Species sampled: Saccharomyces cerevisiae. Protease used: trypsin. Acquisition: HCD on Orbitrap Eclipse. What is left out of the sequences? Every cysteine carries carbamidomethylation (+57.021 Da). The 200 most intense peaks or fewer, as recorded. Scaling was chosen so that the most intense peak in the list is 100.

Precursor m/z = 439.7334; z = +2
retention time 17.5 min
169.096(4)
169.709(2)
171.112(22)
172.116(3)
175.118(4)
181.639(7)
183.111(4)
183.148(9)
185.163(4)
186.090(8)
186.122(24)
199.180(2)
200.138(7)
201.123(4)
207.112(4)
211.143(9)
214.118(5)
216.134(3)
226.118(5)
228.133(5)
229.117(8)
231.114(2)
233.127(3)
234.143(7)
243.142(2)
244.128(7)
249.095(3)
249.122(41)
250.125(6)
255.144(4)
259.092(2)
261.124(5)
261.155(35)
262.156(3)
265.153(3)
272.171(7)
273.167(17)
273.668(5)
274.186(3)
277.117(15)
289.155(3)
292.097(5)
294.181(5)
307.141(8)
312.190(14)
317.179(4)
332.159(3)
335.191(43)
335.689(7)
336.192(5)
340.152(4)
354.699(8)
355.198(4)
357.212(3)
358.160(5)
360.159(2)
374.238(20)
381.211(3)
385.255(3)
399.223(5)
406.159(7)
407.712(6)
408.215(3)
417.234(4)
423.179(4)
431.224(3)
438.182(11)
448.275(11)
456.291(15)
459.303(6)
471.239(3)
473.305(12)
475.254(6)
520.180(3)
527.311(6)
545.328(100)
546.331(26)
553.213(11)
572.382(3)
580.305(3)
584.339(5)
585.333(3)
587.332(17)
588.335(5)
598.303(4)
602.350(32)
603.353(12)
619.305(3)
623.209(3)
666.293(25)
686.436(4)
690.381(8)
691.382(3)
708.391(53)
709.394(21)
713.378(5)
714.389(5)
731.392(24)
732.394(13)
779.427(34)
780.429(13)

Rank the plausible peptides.
FEEVINK (prob. 99%)

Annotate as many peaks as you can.
243.14 → y2-H2O
244.13 → y2-NH3
249.12 → a2
250.13 → a2 iso1
261.16 → y2
262.16 → y2 iso1
277.12 → b2
357.21 → y3-NH3
358.16 → EEV internal
374.24 → y3
406.16 → b3
431.22 → prec-NH3++
473.31 → y4
584.34 → y5-H2O
602.35 → y5
603.35 → y5 iso1
713.38 → y6-H2O
731.39 → y6
Probable second peptide in the scan: VAYPITSK (2+), giving b2 171.11, y2 234.14, y3 335.19, y4 448.28, y5 545.33, y6 708.39, b7 732.39, y7 779.43